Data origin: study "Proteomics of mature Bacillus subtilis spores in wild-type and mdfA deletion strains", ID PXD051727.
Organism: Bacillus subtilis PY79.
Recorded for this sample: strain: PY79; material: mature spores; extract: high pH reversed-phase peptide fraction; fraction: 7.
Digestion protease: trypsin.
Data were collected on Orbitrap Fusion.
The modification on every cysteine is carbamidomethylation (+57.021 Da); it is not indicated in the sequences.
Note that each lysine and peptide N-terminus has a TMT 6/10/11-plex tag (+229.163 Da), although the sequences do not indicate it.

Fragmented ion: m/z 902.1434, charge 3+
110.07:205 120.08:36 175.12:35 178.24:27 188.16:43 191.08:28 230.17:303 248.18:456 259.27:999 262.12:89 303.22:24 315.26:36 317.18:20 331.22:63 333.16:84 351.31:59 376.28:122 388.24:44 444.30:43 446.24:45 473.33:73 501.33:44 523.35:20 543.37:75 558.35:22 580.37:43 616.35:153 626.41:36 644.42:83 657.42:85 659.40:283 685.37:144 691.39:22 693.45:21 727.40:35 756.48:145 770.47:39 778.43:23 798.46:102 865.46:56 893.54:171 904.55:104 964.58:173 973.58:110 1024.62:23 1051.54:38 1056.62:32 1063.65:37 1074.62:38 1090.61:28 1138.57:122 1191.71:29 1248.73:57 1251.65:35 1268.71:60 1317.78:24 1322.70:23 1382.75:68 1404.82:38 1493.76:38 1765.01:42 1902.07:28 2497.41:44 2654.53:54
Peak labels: [(175.12, "y1 +R"), (691.39, "y7"), (778.43, "y8 +S"), (865.46, "y9 +S"), (1051.54, "y10 +W"), (1138.57, "y11 +S"), (1251.65, "y12 +I"), (1322.70, "y13 +A"), (1493.76, "y15 +GN"), (331.22, "b1 +T"), (444.30, "b2 +I"), (543.37, "b3 +V"), (644.42, "b4 +T"), (973.58, "b7 +ITD"), (1074.62, "b8 +T"), (1268.71, "b10 +HG"), (1382.75, "b11 +N"), (727.40, "b12(2+) +A"), (626.41, "b4-H2O"), (1056.62, "b8-H2O"), (303.22, "a1"), (110.07, "immonium H"), (120.08, "immonium F"), (230.17, "whole tag")]
Top candidate: TIVTITDTHGNAISWSSAGALGFR
Estimated confidence: 99%
Chemical formula: C117[13C]4H191N32[15N]O37
Theoretical neutral mass: 2703.4183 Da
Error: -3.7 ppm
Backbone bonds with an ion: 16 of 23
Protein match: Small ribosomal subunit protein uS11 (rpsK, P04969)
Protein's organism: Bacillus subtilis
Precursor neutral mass: 2703.408 Da
Peptide ends: one end was not made by the enzyme
Residues whose order the peaks leave open: I5-D7, A18-F23